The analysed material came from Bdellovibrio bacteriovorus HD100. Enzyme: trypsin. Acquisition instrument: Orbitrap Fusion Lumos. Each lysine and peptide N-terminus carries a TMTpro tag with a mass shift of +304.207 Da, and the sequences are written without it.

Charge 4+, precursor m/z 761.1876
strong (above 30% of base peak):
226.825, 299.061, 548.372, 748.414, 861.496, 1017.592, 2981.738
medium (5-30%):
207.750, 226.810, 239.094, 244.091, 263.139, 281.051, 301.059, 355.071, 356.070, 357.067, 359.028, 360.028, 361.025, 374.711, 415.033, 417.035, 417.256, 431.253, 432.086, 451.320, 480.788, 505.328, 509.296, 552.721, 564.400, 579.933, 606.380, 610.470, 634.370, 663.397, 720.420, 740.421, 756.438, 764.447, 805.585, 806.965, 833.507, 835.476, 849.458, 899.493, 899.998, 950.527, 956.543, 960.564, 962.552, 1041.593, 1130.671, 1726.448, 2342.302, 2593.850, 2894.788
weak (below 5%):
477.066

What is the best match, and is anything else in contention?
TVENIVGLIEGTKEWTDPK
Match probability: 99%
Not ruled out: none

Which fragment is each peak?
ion	m/z
internal EN	244.091
y1+	451.320
b2+	505.328
y2+	548.372
a3+	606.380
b3+	634.370
y3+	663.397
a4+	720.420
b4+	748.414
y7++	756.438
y4+	764.447
y8++	806.965
a5+	833.507
y9++	835.476
b5+	861.496
y10++	899.998
y5+	950.527
y11++	956.543
b6+	960.564
b7+	1017.592
y13++	1041.593
b8+	1130.671